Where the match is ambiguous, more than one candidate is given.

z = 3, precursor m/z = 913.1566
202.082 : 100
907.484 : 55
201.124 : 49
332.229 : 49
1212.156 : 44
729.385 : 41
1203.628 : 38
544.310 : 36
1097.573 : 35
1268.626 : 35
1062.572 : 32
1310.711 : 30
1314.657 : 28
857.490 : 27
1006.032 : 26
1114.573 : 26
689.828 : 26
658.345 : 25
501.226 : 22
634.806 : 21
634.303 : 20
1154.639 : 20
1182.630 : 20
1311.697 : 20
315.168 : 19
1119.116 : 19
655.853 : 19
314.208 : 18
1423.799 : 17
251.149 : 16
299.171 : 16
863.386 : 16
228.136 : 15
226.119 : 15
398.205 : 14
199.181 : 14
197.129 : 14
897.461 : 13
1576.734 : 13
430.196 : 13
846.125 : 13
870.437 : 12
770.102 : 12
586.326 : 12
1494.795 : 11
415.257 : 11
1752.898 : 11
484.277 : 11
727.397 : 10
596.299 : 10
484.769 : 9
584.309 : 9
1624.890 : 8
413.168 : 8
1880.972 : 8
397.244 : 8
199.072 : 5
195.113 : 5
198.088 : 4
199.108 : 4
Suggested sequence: SNIDALLGRLEQIAEEQKANPDGKK, 99%
PTMs: none
Formula: C116H197N35O41
Calculated mass: 2736.4406 Da
Error: +2.7 ppm
Matched intensity: 67%
Cleavages seen: 16 of 24
Protein's organism: Mus musculus
Neutral mass: 2736.448 Da
Fragment matches: [(332.229, "y3"), (544.310, "y5"), (658.345, "y6"), (729.385, "y7"), (857.490, "y8"), (1114.573, "y10"), (1314.657, "y12"), (1006.032, "y18++"), (1062.572, "y19++"), (1119.116, "y20++"), (1154.639, "y21++"), (1212.156, "y22++"), (846.125, "y23+++"), (202.082, "b2"), (315.168, "b3"), (430.196, "b4"), (501.226, "b5"), (727.397, "b7"), (1182.630, "b11"), (1310.711, "b12"), (655.853, "b12++"), (1423.799, "b13"), (1752.898, "b16"), (1880.972, "b17"), (1097.573, "b20++"), (1203.628, "b22++"), (484.277, "y9-H2O++"), (484.769, "y9-NH3++"), (413.168, "b4-NH3"), (596.299, "b6-H2O"), (907.484, "precursor-NH3+++"), (228.136, "int(NI)"), (398.205, "int(PDGK)")]

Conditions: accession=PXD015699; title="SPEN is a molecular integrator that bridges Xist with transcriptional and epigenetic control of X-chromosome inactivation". Organism(s): Mus musculus. Sample details: material: nuclear extract; extract: GFP-trap immunoprecipitate. The protein sample was treated with trypsin for digestion. Which instrument and fragmentation? Q Exactive HF-X and HCD.